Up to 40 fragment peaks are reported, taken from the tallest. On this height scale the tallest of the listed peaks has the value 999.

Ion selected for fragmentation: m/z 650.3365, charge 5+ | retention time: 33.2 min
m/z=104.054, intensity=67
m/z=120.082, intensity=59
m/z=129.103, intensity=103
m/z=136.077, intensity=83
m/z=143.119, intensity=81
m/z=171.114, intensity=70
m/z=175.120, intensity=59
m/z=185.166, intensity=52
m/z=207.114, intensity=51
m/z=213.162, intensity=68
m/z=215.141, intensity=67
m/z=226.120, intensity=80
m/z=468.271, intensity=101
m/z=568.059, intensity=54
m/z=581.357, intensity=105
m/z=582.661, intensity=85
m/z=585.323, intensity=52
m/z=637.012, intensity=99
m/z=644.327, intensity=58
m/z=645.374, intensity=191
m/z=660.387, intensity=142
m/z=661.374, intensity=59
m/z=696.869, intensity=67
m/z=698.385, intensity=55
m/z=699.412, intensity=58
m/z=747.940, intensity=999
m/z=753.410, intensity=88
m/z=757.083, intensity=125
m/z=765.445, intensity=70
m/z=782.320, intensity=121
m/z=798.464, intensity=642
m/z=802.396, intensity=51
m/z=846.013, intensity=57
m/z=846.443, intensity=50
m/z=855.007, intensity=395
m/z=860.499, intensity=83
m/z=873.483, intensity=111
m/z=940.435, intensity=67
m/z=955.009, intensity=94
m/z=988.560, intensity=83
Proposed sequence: AQMHQGEPFELAYSEIQRETGAASVTLKR, low, 60%; alternatively another sequence or form, low, 40%
Measured neutral mass: 3246.646 Da
Assignments: 175.120 = y1, 765.445 = y14(2+), 873.483 = y16(2+), 582.661 = y16(3+), 955.009 = y17(2+), 637.012 = y17(3+), 698.385 = y19(3+), 782.320 = b7, 104.054 = imm(M), 120.082 = imm(F), 136.077 = imm(Y)

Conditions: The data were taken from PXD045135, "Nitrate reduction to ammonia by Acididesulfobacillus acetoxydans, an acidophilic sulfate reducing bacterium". Organism: Acididesulfobacillus acetoxydans. Experimental condition: strain: DSM 29876; material: cells; medium: anoxic basal medium with glycerol and yeast extract; time: mid-exponential phase; treatment: nitrate as electron acceptor (20 mM nitrate). The proteins were cleaved with trypsin. Measured on Orbitrap Exploris 480 (HCD).